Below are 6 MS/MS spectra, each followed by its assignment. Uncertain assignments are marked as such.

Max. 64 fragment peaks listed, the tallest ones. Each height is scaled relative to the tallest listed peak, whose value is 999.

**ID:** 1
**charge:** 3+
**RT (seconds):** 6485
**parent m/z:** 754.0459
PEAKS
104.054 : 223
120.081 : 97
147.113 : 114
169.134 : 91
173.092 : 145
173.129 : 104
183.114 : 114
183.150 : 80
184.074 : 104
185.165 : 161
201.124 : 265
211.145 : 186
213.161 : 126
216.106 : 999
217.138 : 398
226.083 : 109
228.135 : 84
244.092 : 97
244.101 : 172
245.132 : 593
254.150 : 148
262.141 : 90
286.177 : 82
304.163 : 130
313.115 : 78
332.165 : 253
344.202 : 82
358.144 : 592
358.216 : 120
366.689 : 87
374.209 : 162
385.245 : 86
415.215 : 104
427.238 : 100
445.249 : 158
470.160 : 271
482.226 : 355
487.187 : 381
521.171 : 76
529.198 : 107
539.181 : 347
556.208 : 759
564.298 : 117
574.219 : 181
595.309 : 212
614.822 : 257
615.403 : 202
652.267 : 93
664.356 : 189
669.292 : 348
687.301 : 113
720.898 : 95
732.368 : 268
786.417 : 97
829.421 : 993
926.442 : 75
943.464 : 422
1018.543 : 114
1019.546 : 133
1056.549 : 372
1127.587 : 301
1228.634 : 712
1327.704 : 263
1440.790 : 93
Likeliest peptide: LMN[Deamidated]ESLMLVTALNPHIGYDK (85%); alternatively LMNESLMLVTALNPHIGYDK with an M+1 precursor (5%)
The 1 Da shift has two readings: isotope or deamidation.
Bonds covered: 14 of 19
Fragment annotation, taking the likeliest candidate: 104.054 Imm-M, 147.113 y1, 173.092 TA internal, 173.129 SL-CO internal, 183.114 SL-H2O internal, 185.165 LV-CO internal, 201.124 SL internal, 213.161 LV internal, 217.138 a2, 228.135 LN internal, 245.132 b2, 262.141 y2, 286.177 TAL internal, 332.165 a3, 344.202 MLV internal, 358.216 LML internal, 366.689 y6++, 385.245 LVTA internal, 415.215 y7++, 445.249 SLML internal, 482.226 y4, 564.298 y10++, 595.309 y5, 614.822 y11++, 664.356 y12++, 720.898 y13++, 732.368 y6, 786.417 y14++, 829.421 y7, 926.442 y8-NH3, 943.464 y8, 1056.549 y9, 1127.587 y10, 1228.634 y11, 1327.704 y12, 1440.790 y13

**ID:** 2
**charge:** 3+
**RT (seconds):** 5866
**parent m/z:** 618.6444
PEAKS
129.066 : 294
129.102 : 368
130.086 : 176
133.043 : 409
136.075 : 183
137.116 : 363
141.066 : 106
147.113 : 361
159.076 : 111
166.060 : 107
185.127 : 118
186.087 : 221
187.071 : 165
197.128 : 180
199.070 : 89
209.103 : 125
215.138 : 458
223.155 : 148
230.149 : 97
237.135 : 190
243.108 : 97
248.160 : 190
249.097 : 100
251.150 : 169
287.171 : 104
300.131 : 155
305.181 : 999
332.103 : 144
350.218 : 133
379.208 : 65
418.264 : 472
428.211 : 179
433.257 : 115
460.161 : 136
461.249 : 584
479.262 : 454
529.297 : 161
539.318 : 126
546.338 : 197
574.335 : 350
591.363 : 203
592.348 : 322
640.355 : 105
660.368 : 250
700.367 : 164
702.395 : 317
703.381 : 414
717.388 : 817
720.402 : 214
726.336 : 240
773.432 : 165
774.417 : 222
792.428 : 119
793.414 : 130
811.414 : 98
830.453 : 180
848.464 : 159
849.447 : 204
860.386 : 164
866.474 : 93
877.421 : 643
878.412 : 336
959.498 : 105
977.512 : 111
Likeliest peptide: EIVHIQAGQ[Deamidated]C[Carbamidomethyl]GNQIGTK (98%)
Bonds covered: 11 of 16
Fragment annotation: 129.066 AG internal, 129.102 y1-H2O, 130.086 y1-NH3, 133.043 Imm-C(cam), 141.066 GT-H2O internal, 147.113 y1, 159.076 GT internal, 187.071 GQ[Deamidated] internal, 215.138 a2, 223.155 HI-CO internal, 230.149 y2-H2O, 237.135 VH internal, 243.108 NQ internal, 248.160 y2, 251.150 HI internal, 287.171 y3-H2O, 300.131 GNQ internal, 305.181 y3, 332.103 C[Carbamidomethyl]GN internal, 350.218 IVH internal, 379.208 HIQ internal, 418.264 y4, 460.161 C[Carbamidomethyl]GNQ internal, 461.249 b4-H2O, 479.262 b4, 529.297 y5-NH3, 574.335 b5-H2O, 592.348 b5, 660.368 y6, 700.367 y7-NH3, 702.395 b6-H2O, 703.381 b6-NH3, 717.388 y7, 720.402 b6, 773.432 b7-H2O, 774.417 b7-NH3, 830.453 b8-H2O, 848.464 b8, 860.386 y8-NH3, 877.421 y8, 959.498 b9-H2O, 977.512 b9

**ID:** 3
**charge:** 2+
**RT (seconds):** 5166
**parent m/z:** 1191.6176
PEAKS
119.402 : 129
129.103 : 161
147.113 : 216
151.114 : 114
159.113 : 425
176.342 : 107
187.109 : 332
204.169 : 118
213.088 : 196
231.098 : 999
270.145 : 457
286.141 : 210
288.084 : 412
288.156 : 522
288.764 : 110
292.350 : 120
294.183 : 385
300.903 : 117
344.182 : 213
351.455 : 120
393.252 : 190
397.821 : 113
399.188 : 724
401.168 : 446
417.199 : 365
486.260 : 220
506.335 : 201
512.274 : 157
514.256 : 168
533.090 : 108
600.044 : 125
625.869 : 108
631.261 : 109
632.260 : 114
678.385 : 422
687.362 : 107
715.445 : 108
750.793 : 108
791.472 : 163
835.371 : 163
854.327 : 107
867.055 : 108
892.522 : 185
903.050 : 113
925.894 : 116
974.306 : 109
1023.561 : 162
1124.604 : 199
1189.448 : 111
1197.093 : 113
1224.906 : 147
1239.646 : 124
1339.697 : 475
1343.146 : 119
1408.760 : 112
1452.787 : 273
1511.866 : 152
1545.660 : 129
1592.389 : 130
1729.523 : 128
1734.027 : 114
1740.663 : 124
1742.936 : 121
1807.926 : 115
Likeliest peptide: SVTELNGDIITNTMTLGDIVFK with an M+1 precursor (85%); alternatively anything else (15%)
Bonds covered: 14 of 21
Fragment annotation: 129.103 y1-H2O, 147.113 y1, 159.113 a2, 187.109 b2, 213.088 TE-H2O internal, 231.098 TE internal, 270.145 b3-H2O, 286.141 GDI internal, 288.156 b3, 294.183 y2, 344.182 TEL internal, 393.252 y3, 399.188 b4-H2O, 417.199 b4, 506.335 y4, 512.274 b5-H2O, 678.385 y6, 791.472 y7, 892.522 y8, 1023.561 y9, 1124.604 y10, 1339.697 y12, 1452.787 y13

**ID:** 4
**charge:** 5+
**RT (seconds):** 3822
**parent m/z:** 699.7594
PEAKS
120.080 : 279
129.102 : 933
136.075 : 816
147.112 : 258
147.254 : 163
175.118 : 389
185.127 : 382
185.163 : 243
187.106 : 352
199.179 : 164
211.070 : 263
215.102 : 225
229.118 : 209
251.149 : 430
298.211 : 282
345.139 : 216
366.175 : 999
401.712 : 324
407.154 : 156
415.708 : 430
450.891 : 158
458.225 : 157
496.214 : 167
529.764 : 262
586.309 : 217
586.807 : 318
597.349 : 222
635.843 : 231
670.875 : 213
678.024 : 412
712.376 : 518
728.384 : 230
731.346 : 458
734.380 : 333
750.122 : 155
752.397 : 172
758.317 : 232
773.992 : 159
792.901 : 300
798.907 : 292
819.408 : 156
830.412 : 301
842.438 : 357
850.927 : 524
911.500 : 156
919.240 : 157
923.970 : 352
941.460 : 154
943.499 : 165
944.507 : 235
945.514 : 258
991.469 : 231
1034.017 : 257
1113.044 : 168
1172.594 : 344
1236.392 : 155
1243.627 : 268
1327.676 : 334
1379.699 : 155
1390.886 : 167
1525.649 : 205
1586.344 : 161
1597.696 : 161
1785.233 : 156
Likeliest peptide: LHDVEHVLIDVGTGYYVEKTAEDAKDFFKR (99%)
Bonds covered: 17 of 29
Fragment annotation: 120.080 Imm-F, 136.075 Imm-Y, 175.118 y1, 187.106 DV-CO internal, 215.102 DV internal, 229.118 VE internal, 251.149 b2, 366.175 b3, 415.708 b7++, 586.309 b10++, 597.349 y4, 635.843 b11++, 712.376 y5, 728.384 y12++, 731.346 b6, 734.380 b14-H2O++, 792.901 y13++, 830.412 b7, 842.438 y14++, 911.500 y7, 923.970 y15++, 943.499 b8, 1034.017 y17++, 1113.044 y19++, 1327.676 b12

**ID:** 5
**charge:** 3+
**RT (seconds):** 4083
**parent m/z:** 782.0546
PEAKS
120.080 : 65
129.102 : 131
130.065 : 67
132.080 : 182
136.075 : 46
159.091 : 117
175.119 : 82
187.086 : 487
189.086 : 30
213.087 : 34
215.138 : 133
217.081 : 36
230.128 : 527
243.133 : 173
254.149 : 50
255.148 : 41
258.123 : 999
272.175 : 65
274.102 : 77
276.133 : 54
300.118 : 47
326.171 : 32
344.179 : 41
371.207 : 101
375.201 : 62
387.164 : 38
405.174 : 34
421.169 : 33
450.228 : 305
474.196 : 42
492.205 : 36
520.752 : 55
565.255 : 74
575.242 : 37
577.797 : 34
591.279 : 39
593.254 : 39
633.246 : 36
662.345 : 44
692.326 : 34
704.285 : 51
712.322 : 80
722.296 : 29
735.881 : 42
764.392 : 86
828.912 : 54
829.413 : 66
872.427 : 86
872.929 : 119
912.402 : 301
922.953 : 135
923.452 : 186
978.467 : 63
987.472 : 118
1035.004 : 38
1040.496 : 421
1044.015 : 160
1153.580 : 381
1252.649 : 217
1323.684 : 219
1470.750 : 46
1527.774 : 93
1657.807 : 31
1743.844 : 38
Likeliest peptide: AWLETSEGFAVIKEAFDSTSR (99%)
Bonds covered: 16 of 20
Fragment annotation: 120.080 Imm-F, 159.091 Imm-W, 175.119 y1, 189.086 TS internal, 215.138 LE-CO internal, 217.081 SE internal, 230.128 a2, 243.133 LE internal, 258.123 b2, 274.102 SEG internal, 276.133 GFA internal, 326.171 LET-H2O internal, 344.179 LET internal, 371.207 b3, 375.201 GFAV internal, 405.174 EGFA internal, 421.169 SEGF internal, 450.228 y4, 520.752 y9++, 565.255 y5, 662.345 y12++, 712.322 y6, 735.881 y13++, 764.392 y14++, 828.912 y15++, 829.413 y15++ isotope, 872.427 y16++, 872.929 y16++ isotope, 912.402 y8, 922.953 y17++, 923.452 y17++ isotope, 978.467 y18-H2O++, 987.472 y18++, 1035.004 y19-H2O++, 1040.496 y9, 1044.015 y19++, 1153.580 y10, 1252.649 y11, 1323.684 y12, 1470.750 y13, 1527.774 y14, 1743.844 y16

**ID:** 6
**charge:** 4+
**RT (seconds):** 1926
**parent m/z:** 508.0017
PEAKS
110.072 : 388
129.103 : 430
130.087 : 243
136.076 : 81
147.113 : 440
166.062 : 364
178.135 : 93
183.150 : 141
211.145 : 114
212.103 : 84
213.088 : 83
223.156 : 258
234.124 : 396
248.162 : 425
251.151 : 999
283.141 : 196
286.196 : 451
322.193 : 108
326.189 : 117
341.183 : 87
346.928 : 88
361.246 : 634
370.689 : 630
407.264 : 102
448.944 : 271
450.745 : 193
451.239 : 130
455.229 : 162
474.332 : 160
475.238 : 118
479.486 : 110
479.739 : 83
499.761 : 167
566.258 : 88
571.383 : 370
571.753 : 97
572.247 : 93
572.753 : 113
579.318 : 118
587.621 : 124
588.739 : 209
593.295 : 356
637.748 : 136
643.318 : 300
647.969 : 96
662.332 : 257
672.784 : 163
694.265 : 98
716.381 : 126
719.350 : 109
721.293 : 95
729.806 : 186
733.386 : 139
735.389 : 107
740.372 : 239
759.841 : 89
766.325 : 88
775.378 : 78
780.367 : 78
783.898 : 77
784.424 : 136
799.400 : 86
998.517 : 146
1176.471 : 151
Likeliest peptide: LHPDKN[Deamidated]PNNPNAHGDFLK (70%); alternatively LHPDKNPNNPNAHGDFLK with an M+1 precursor (10%); alternatively LHPDKNPNN[Deamidated]PNAHGDFLK (5%); alternatively anything else (15%)
Fragment annotation, taking the likeliest candidate: 110.072 Imm-H, 129.103 y1-H2O, 130.087 y1-NH3, 147.113 y1, 223.156 a2, 251.151 b2, 283.141 PNA internal, 341.183 PDK internal, 407.264 y3, 451.239 y8++, 455.229 KN[Deamidated]PN internal, 479.739 y17++++, 499.761 y9++, 579.318 y5, 662.332 y12++, 716.381 y6, 775.378 y14-NH3++, 783.898 y14++, 998.517 y9

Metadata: The sample is from Homo sapiens. Protein cleavage by trypsin. Fragmentation | HCD.